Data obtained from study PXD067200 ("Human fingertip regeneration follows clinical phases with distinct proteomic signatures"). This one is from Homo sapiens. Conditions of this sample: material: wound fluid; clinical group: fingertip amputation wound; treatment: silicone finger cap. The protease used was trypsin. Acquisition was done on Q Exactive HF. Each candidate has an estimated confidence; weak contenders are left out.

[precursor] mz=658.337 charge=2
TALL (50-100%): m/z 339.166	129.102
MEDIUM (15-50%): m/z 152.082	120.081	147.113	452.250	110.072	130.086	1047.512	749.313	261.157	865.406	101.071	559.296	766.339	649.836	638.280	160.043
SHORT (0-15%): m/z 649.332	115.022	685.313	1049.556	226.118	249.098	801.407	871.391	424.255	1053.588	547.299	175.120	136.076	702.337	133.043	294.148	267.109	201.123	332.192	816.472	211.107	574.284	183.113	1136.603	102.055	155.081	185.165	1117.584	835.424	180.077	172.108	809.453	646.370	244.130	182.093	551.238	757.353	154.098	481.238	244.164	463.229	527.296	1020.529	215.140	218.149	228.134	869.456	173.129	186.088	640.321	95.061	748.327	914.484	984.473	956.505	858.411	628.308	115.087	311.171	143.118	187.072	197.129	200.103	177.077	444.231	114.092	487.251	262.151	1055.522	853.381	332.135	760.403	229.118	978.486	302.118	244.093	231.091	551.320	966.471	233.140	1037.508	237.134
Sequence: (ac)-HSTIFENLANK [high]
Intensity explained: 37%
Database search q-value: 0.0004
From protein: Serotransferrin (TF, P02787)
Protein positions: 226-236
Organism: Homo sapiens
Order not fixed by the main ion series: T3-I4
Peak labels:
- 147.11: y1
- 261.16: y2
- 332.19: y3
- 835.42: y7
- 1049.56: y9
- 1136.60: y10
- 180.08: b1
- 267.11: b2
- 481.24: b4
- 628.31: b5
- 757.35: b6
- 871.39: b7
- 984.47: b8
- 1055.52: b9
- 129.10: y1-H2O
- 130.09: y1-NH3
- 244.13: y2-NH3
- 249.10: b2-H2O
- 463.23: b4-H2O
- 853.38: b7-H2O
- 966.47: b8-H2O
- 1037.51: b9-H2O
- 152.08: a1
- 649.33: precursor-H2O^2+
- 102.06: E immonium
- 110.07: H immonium
- 120.08: F immonium
- 649.84: precursor-H2O^2+ M+1